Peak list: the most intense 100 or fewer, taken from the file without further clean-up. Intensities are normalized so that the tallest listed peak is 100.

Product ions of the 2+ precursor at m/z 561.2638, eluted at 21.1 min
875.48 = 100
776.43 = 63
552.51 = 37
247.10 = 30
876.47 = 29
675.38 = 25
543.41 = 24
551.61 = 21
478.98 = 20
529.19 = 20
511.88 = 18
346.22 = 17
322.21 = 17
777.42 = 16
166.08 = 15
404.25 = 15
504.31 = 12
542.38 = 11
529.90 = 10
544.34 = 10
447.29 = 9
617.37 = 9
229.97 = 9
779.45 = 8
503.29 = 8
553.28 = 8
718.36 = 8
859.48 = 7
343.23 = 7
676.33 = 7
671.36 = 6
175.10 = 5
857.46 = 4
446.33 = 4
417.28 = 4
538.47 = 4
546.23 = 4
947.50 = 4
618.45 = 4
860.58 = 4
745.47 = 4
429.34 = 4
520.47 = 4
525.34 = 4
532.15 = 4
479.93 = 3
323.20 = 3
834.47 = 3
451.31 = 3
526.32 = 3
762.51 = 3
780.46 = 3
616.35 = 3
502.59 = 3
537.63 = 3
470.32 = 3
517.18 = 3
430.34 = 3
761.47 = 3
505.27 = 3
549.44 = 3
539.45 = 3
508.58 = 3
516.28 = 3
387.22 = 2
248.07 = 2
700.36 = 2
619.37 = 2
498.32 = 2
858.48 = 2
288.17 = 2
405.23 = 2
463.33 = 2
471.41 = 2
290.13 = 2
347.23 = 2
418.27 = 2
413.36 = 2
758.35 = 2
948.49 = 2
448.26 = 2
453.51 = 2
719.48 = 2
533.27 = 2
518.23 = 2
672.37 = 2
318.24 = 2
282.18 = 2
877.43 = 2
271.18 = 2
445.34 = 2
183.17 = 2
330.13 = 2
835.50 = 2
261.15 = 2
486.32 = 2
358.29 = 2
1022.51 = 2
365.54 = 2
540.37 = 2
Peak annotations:
175.10 → y(1)
290.13 → y(2)
404.25 → y(3)
503.29 → y(4)
675.38 → y(6)
776.43 → y(7)
875.48 → y(8)
511.88 → y(9)^2+
247.10 → b(2)
346.22 → b(3)
447.29 → b(4)
619.37 → b(6)
718.36 → b(7)
947.50 → b(9)
387.22 → y(3)-17
542.38 → y(5)-18
857.46 → y(8)-18
700.36 → b(7)-18
552.51 → parent-18^2+
405.23 → y(3) isotope
448.26 → b(4) isotope
676.33 → y(6) isotope
719.48 → b(7) isotope
777.42 → y(7) isotope
876.47 → y(8) isotope
948.49 → b(9) isotope
Assignment: VM(ox)VTDGVNDR [99%]
Elemental formula: C44H76N14O18S; Theoretical neutral mass: 1120.5183 Da; Backbone bonds with an ion: 8 of 9; Measured neutral mass: 1120.513 Da

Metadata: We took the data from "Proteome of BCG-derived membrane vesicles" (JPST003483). Biological source: Mycobacterium tuberculosis variant bovis BCG. Conditions of this sample: strain: BCG; material: membrane vesicles; extract: SDS-PAGE in-gel tryptic digest. Digestion was done with trypsin. Note that the instrument was LTQ Orbitrap Velos Pro. Fragment m/z values are accurate only to about 0.5.